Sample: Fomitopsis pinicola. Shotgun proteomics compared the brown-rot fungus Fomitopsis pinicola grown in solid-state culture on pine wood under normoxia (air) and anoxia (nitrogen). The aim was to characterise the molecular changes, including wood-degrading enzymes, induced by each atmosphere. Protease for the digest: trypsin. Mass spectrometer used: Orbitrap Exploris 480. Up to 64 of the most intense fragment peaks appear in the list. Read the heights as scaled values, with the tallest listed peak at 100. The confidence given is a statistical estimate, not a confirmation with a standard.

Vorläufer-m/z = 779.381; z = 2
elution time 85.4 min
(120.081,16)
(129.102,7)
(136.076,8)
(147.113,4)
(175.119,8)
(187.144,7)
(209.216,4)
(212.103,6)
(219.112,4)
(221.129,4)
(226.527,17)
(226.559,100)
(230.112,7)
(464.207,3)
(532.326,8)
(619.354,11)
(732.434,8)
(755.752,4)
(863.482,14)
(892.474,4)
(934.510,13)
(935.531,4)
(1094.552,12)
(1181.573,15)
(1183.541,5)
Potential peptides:
#1 GATFSC[Carbamidomethyl]AMLSPIFR (prob. 0.99)
Mods: carbamidomethylation on C6
Chemical formula: C69H108N18O19S2
Cleavages seen: 9 of 13
Neutral mass: 1556.747 Da
Order not fixed by the main ion series: G1-T3, P11-F13
Assignments: 175.12 is y1, 532.33 is y4, 619.35 is y5, 732.43 is y6, 863.48 is y7, 934.51 is y8, 1094.55 is y9, 1181.57 is y10, 230.11 is b3, 464.21 is b5, 212.10 is b3-H2O, 120.08 is imm(F)